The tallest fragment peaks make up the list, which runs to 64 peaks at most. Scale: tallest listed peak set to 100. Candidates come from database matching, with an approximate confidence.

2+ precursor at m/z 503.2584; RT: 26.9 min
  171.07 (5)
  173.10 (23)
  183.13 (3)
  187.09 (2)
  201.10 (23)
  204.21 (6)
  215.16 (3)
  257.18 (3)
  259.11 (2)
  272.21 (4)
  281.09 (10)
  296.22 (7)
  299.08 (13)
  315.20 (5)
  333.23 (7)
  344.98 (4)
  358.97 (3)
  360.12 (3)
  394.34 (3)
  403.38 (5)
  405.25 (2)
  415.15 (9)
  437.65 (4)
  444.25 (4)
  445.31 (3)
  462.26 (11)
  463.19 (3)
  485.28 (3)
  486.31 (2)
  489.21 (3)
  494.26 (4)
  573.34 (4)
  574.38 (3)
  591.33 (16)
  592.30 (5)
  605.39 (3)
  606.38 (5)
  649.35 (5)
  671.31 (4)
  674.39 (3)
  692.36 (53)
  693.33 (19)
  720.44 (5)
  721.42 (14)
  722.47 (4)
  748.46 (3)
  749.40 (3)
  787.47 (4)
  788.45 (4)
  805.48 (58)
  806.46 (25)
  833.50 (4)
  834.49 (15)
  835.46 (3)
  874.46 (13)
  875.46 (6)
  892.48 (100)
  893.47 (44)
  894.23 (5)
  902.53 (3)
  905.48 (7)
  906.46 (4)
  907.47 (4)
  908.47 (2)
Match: ISLTEEEGK
Match probability: 99%
Calculated monoisotopic mass: 1004.5026 Da; Precursor error: -0.4 ppm; Share of listed intensity explained: 69%; Cleavages seen: 7 of 8; Residues the ladder does not order: G8-K9
Fragment assignments: 173.10: a2, 183.13: b2-H2O, 201.10: b2, 204.21: y2, 315.20: y3-H2O, 333.23: y3, 415.15: b4, 444.25: y4-H2O, 462.26: y4, 463.19: y4 isotope, 573.34: y5-H2O, 591.33: y5, 592.30: y5 isotope, 674.39: y6-H2O, 692.36: y6, 693.33: y6 isotope, 787.47: y7-H2O, 805.48: y7, 806.46: y7 isotope, 874.46: y8-H2O, 892.48: y8, 893.47: y8 isotope

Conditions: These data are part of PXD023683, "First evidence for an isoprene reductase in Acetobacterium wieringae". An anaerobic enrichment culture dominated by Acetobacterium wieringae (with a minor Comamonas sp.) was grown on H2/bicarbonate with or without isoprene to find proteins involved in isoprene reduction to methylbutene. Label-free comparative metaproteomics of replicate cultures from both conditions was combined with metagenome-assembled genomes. The sample: organism: enrichment culture (Acetobacterium wieringae and Comamonas sp.); material: cells; medium: H2/bicarbonate minimal medium; treatment: isoprene; time: 10 days. The proteins had been digested by trypsin. For these measurements the instrument was Orbitrap Fusion Lumos and fragmentation was done by HCD. Fragment m/z values are accurate only to about 0.5.